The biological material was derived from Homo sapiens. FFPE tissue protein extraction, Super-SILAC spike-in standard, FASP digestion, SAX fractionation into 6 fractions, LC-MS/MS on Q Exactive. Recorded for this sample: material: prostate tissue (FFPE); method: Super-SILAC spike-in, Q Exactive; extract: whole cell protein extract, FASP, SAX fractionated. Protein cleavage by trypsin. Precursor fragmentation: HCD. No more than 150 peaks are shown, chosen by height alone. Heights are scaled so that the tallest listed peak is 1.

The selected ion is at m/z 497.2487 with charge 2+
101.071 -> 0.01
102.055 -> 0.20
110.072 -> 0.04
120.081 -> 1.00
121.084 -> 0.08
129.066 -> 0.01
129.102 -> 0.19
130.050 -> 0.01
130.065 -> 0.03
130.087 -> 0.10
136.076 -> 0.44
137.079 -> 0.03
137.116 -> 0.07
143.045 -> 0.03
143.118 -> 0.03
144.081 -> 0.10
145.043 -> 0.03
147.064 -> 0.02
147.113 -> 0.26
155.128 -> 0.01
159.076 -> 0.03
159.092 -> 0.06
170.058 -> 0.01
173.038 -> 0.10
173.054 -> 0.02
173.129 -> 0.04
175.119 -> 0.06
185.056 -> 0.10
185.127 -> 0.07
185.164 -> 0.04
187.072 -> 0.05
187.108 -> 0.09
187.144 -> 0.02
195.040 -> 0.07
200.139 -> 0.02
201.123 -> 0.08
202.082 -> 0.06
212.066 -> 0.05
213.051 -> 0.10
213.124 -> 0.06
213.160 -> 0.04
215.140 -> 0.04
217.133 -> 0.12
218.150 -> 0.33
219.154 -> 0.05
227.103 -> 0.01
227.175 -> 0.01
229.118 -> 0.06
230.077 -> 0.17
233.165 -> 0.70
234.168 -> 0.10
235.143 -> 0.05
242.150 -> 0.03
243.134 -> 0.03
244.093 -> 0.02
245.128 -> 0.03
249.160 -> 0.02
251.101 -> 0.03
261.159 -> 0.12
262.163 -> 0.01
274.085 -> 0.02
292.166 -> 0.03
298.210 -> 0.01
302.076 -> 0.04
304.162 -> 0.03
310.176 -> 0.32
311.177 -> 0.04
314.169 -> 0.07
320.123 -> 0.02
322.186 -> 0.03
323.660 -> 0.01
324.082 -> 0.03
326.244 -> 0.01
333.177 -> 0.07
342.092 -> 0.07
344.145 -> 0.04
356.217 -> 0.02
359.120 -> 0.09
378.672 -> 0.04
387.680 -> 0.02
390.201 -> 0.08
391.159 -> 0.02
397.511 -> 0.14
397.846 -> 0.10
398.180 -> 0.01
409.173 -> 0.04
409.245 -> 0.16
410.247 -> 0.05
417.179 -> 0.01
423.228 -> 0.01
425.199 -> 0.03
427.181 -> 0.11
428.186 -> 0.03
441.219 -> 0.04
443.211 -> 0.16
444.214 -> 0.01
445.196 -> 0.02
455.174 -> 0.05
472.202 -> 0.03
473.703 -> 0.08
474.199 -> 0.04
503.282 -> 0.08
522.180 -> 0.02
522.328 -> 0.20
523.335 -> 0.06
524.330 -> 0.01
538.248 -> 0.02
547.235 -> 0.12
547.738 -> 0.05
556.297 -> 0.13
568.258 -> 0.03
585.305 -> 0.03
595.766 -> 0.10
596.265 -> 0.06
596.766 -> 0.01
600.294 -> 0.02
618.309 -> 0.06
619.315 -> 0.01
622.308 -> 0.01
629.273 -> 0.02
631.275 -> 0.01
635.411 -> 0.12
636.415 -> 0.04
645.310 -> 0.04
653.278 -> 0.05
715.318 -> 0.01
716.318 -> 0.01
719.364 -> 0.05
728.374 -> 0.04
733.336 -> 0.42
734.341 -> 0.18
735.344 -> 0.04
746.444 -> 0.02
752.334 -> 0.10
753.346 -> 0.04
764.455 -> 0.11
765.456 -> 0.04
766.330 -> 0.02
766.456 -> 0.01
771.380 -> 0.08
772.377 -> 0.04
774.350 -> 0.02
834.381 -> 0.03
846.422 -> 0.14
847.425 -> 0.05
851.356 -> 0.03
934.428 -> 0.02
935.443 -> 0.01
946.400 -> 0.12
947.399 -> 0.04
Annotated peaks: y1 at 147.11 | y2 at 218.15 | y3 at 333.18 | y4 at 390.20 | y5 at 503.28 | y6 at 618.31 | y7 at 733.34 | y8 at 846.42 | b2 at 261.16 | y1-H2O at 129.10 | y1-NH3 at 130.09 | y2-H2O at 200.14 | y2-NH3 at 201.12 | y6-H2O at 600.29 | a2 at 233.17 | internal GN(deam)A at 244.09 | internal LDD at 344.15 | immonium F at 120.08 | immonium F isotope at 121.08 | y2 isotope at 219.15 | a2 isotope at 234.17 | b2 isotope at 262.16 | y6 isotope at 619.32 | y7 isotope at 734.34 | y7 2nd isotope at 735.34
Putative peptide: FLDDLGN(deam)AK [99%]
Mods: deamidation on N7
Monoisotopic mass: 992.4815 Da
Precursor error: +1.4 ppm
Backbone bonds with an ion: 8 of 8
Source protein: BAG family molecular chaperone regulator 2 (BAG2, O95816)
Residues: 124-132
Organism: Homo sapiens
Order taken from the database: none
Likely also present: DNELLVYK, charge 2, m/z 497.27; its peaks: b2 at 230.08 | y2 at 310.18 | b3 at 359.12 | y3 at 409.25 | b4 at 472.20 | y4 at 522.33 | y5 at 635.41 | y6 at 764.46 | b7 at 847.43